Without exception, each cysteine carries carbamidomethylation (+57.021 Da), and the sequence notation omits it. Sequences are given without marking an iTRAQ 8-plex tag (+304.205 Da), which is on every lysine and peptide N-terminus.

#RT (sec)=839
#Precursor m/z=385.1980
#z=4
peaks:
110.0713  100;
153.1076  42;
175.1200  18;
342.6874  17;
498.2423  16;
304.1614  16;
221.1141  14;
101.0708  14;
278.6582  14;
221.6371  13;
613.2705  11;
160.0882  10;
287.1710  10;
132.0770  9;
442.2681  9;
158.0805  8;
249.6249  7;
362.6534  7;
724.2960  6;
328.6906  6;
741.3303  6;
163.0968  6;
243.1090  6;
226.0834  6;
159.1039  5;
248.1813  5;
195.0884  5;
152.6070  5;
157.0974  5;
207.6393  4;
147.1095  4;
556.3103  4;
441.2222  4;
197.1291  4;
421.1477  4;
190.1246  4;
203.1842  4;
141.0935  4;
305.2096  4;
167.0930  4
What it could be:
1) HNQLQDGHER: 0.99
Calculated monoisotopic mass: 1536.7700 Da | Cleavages seen: 9 of 9 | Protein: SWI/SNF related BAF chromatin remodeling complex subunit D2 (SMARCD2, A0A8C2RWL9) | Location: 341-350 | Order taken from the database: none
Peak labels:
m/z 175.1200: y1
m/z 304.1614: y2
m/z 441.2222: y3
m/z 221.1141: y3++
m/z 498.2423: y4
m/z 249.6249: y4++
m/z 613.2705: y5
m/z 741.3303: y6
m/z 442.2681: b1
m/z 221.6371: b1++
m/z 556.3103: b2
m/z 278.6582: b2++
m/z 342.6874: b3++
m/z 724.2960: y6-NH3
m/z 362.6534: y6-NH3++
m/z 167.0930: int. GH-CO
m/z 195.0884: int. GH
m/z 243.1090: int. NQ
m/z 101.0708: Imm-Q
m/z 110.0713: Imm-H

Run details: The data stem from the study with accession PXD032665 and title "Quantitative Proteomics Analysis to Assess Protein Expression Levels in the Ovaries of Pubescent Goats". Organism(s): Capra hircus. Sample conditions: strain: Anhui white goat; material: ovary; itraq mix: prepubertal and pubertal ovaries. Proteins were proteolysed with trypsin. Note that the instrument was Q Exactive HF.